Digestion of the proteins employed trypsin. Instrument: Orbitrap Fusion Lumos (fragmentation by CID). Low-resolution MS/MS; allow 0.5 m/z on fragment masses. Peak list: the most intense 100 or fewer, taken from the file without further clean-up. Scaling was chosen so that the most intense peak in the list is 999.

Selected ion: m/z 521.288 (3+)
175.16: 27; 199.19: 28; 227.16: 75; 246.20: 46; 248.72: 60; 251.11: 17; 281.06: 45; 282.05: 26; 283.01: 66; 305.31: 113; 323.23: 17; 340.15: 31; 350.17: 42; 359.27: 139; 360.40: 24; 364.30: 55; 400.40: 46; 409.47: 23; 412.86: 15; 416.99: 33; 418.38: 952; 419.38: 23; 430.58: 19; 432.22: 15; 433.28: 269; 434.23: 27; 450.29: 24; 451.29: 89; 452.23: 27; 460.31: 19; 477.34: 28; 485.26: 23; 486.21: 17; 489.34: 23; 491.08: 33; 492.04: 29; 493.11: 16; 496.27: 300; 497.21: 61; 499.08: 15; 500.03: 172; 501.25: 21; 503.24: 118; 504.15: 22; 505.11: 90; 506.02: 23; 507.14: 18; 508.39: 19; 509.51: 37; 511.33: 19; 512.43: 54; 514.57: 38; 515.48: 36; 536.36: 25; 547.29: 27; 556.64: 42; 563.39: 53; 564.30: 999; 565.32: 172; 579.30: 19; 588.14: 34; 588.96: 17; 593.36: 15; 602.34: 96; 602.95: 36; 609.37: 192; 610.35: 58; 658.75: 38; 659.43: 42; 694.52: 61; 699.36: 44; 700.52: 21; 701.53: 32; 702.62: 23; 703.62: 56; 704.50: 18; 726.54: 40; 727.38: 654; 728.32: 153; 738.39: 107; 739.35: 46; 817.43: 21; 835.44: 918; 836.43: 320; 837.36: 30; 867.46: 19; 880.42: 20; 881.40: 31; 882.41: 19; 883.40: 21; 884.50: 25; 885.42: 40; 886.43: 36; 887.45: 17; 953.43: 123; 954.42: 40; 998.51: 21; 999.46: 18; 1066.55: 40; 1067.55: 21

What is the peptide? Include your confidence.
1. [TMTpro]-QMYPELHIAR - 0.99

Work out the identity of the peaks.
y1 175.16
y2 246.20
y5++ 305.31
y3 359.27
y3 isotope 360.40
y7++ 418.38
b1 433.28
b1 isotope 434.23
y4 496.27
y4 isotope 497.21
y8++ 500.03
a2 536.36
b2-NH3 547.29
b2 564.30
b7++ 602.34
y5 609.37
y5 isotope 610.35
a3 699.36
b3 727.38
b3 isotope 728.32
y6 738.39
y6 isotope 739.35
y7 835.44
y7 isotope 836.43
b5 953.43
b5 isotope 954.42
y8 998.51
b6 1066.55
b6 isotope 1067.55

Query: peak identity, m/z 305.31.
The annotation at m/z 305.31 is y5++, which stands for the last 5 residues (LHIAR), charge 2+.

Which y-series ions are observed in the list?
y1, y2, y3, y4, y5, y6, y7 and y8.